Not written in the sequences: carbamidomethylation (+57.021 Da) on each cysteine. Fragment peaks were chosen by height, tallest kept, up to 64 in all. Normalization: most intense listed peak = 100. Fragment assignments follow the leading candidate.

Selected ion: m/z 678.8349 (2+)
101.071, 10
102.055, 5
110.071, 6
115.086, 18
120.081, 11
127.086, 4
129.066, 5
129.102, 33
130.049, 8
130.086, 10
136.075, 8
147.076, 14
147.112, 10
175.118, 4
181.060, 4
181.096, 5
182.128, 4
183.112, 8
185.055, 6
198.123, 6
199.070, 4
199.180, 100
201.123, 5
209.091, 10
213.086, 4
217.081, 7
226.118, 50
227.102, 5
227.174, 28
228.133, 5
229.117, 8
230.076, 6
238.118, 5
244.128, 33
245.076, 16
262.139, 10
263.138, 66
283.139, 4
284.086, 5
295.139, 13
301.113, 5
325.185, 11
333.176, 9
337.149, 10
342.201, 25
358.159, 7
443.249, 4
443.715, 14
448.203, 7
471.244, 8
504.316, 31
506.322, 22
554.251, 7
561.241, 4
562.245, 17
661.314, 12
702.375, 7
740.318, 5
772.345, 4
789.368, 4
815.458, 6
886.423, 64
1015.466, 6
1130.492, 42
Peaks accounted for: 199.180 a2 | 886.423 y8 | 226.118 int. PQ | 1130.492 y10 | 244.128 y2-18 | 129.102 y1-18 | 227.174 b2 | 342.201 b3 | 562.245 y5 | 245.076 int. DE | 443.715 y8^2+ | 661.314 y6 | 325.185 int. PQV | 130.086 y1-17 | 101.071 immonium Q | 262.139 y2 | 209.091 int. EP-18 | 147.112 y1 | 333.176 y3 | 471.244 b4 | 229.117 int. ID | 554.251 int. PQVND | 358.159 int. IDE | 448.203 y4 | 217.081 int. DE-28 | 198.123 int. PQ-28 | 1015.466 y9 | 230.076 int. ND | 227.102 int. EP | 201.123 int. ID-28 | 228.133 int. QV | 102.055 immonium E | 301.113 int. NDA | 443.249 a4 | 789.368 y7 | 772.345 y7-17
Best match: LIDEPQVNDADK (secure, 99%)
Modifications: none; Chemical formula: C57H93N15O23; Calculated mass: 1355.6569 Da; Mass error: -1.2 ppm; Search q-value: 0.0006; Protein's organism: Brugia malayi; Precursor neutral mass: 1355.655 Da; Specificity: one end was not made by the enzyme; Order not fixed by the main ion series: none

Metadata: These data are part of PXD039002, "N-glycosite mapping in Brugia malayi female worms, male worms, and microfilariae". The sample comes from Brugia malayi. Recorded for this sample: material: microfilariae; time: microfilariae; treatment: PNGase F deglycosylation in 18O water; extract: total tryptic peptides (no enrichment). The peptides come from proteins digested with trypsin. Setup: Q Exactive, HCD.